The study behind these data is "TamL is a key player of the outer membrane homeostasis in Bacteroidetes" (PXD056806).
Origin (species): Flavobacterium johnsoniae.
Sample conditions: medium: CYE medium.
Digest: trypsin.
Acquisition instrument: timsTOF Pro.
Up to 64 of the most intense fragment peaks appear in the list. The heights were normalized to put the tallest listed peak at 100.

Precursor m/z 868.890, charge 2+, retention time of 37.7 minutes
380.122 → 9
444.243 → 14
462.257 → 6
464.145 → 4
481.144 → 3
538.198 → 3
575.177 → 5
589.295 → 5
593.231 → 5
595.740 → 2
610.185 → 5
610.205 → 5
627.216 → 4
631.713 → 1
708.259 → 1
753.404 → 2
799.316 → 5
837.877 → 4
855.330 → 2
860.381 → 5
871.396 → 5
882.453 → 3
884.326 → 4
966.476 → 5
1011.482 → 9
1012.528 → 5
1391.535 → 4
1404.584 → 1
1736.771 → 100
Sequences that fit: {"TSC(+57.02)DYVEEYKDVTK": 0.90}
Calculated mass: 1735.7611 Da; Backbone bonds with an ion: 6 of 13; Taxon: Flavobacterium johnsoniae; Neutral mass: 1735.765 Da; Residues the ladder does not order: T1-D4, Y9-K10, D11-K14
Ion assignments:
380.122 → 9 ?
444.243 → 14 y4-H2O
462.257 → 6 y4
464.145 → 4 b4
481.144 → 3 ?
538.198 → 3 int C(+57.02)DYV
575.177 → 5 ?
589.295 → 5 ?
593.231 → 5 ?
595.740 → 2 ?
610.185 → 5 ?
610.205 → 5 ?
627.216 → 4 b5
631.713 → 1 ?
708.259 → 1 b6-H2O
753.404 → 2 y6
799.316 → 5 ?
837.877 → 4 ?
855.330 → 2 b7
860.381 → 5 p-NH3²⁺
871.396 → 5 ?
882.453 → 3 y7
884.326 → 4 ?
966.476 → 5 ?
1011.482 → 9 y8
1012.528 → 5 ?
1391.535 → 4 ?
1404.584 → 1 ?
1736.771 → 100 p